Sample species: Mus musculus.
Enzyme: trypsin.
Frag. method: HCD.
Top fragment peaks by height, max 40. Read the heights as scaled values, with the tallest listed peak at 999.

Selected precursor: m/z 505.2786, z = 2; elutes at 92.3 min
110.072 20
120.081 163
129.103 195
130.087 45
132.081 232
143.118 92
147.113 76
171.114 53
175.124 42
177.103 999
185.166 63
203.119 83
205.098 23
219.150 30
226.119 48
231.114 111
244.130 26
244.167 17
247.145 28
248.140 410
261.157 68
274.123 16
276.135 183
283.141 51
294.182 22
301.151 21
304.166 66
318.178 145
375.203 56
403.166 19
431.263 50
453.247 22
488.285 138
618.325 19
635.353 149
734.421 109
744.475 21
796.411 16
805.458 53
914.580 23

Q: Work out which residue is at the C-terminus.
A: Lysine [K].

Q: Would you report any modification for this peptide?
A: Yes, it is modified: carbamidomethylation on the N-terminus.

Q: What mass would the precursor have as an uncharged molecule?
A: 1008.543 Da [(m/z − 1.00728) × 2].

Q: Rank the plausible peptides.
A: {"[+57.0215]-FAVFGLGNK": "probable, 90%"}

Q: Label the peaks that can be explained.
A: a1 (177.103); a2 (248.140); y1-H2O (129.103); b2 (276.135); imm F (120.081); y6 (635.353); y3 (318.178); y5 (488.285); y7 (734.421); internal-AV-CO (143.118); y1 (147.113); y2 (261.157); internal-VFG (304.166); b3 (375.203); y8 (805.458); internal-AV (171.114); y4 (431.263); y1-NH3 (130.087); internal-VF-CO (219.150); internal-VF (247.145); y2-NH3 (244.130); b1 (205.098); y3-NH3 (301.151); y6-NH3 (618.325)

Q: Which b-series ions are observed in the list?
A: b1, b2 and b3.

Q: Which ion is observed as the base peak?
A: At m/z 177.103: a1, corresponding to the first residue (F), charge 1+, minus CO.